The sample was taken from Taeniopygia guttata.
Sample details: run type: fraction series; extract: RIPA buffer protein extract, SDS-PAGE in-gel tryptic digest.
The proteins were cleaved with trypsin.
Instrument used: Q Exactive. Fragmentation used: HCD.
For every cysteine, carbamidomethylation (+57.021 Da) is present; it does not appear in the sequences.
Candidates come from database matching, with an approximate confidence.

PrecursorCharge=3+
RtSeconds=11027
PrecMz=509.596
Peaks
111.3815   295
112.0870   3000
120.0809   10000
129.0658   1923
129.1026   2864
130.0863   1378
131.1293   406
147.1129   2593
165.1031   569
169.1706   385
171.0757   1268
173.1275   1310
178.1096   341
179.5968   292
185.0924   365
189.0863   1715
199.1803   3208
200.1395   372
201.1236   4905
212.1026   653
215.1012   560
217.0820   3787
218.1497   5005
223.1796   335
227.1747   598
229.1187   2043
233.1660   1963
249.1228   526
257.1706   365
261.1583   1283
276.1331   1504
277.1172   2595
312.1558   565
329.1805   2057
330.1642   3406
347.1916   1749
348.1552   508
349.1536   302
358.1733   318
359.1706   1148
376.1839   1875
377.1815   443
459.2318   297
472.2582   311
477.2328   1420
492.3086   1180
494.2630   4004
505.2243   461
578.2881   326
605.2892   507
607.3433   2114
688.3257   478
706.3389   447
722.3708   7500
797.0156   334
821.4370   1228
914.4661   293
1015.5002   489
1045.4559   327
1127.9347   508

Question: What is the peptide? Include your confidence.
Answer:
* TDIFQTVDLFEAK, firm, 99%

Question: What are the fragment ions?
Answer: 120.0809 Imm-F, 129.1026 y(1)-H2O, 130.0863 y(1)-NH3, 147.1129 y(1), 189.0863 a(2), 200.1395 y(2)-H2O, 201.1236 y(2)-NH3, 215.1012 int VD, 217.0820 b(2), 218.1497 y(2), 229.1187 int DI, 233.1660 int IF-CO, 249.1228 int FE-CO, 261.1583 int IF, 276.1331 int FQ, 277.1172 int FE, 312.1558 b(3)-H2O, 329.1805 y(3)-H2O, 330.1642 b(3), 347.1916 y(3), 348.1552 int FEA, 359.1706 int FQT-H2O, 376.1839 int DIF, 377.1815 int FQT, 477.2328 b(4), 494.2630 y(4), 505.2243 int DLFE, 605.2892 b(5), 607.3433 y(5), 688.3257 b(6)-H2O, 706.3389 b(6), 722.3708 y(6), 821.4370 y(7), 1015.5002 b(9)-H2O

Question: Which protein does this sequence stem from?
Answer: Transgelin (TAGLN, B5FXC3), residues 109 to 121.

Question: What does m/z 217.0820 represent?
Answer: The peak at m/z 217.0820 is b(2): the first 2 residues (TD), charge 1+.